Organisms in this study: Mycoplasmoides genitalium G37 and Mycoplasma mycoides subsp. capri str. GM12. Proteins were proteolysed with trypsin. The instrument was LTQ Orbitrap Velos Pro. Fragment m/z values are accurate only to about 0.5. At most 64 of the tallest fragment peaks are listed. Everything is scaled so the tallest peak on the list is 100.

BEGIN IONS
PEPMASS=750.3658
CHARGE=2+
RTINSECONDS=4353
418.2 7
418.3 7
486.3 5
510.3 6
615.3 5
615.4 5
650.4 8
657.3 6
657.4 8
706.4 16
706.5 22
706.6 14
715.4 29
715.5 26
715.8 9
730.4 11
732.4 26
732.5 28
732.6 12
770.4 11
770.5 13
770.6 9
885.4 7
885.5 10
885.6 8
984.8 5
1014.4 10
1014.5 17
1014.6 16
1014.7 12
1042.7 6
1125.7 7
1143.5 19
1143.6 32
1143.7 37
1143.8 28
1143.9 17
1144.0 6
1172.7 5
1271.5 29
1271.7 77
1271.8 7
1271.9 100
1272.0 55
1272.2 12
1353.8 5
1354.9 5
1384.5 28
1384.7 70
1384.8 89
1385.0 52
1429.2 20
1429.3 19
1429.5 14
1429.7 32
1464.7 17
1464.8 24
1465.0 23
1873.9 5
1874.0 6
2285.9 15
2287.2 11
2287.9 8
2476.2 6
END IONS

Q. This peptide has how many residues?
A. Residues: 12.

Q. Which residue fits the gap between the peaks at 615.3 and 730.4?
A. A difference of 115.1 is observed; it matches aspartate (D), residue mass 115.0.

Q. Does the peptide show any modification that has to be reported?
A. No modification to report.

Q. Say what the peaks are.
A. b4 (486.3) | y4 (510.3) | b5 (615.3) | y5 (657.4) | b6 (730.4) | y6 (770.5) | y7 (885.5) | y8 (1014.5) | y9-H2O (1125.7) | y9 (1143.7) | b10-H2O (1172.7) | y10 (1271.9) | b11 (1353.8) | b11 isotope (1354.9) | y11 (1384.8)

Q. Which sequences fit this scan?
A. DIKEEDIFEAYK (99%)

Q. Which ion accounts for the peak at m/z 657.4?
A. m/z 657.4 corresponds to y5, i.e. the last 5 residues (FEAYK), charge 1+.

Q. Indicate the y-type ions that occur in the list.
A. y4, y5, y6, y7, y8, y9, y10 and y11.

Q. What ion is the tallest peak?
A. The identity of the m/z 1271.9 peak is y10: the last 10 residues (KEEDIFEAYK), charge 1+.

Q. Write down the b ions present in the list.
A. b4, b5, b6 and b11.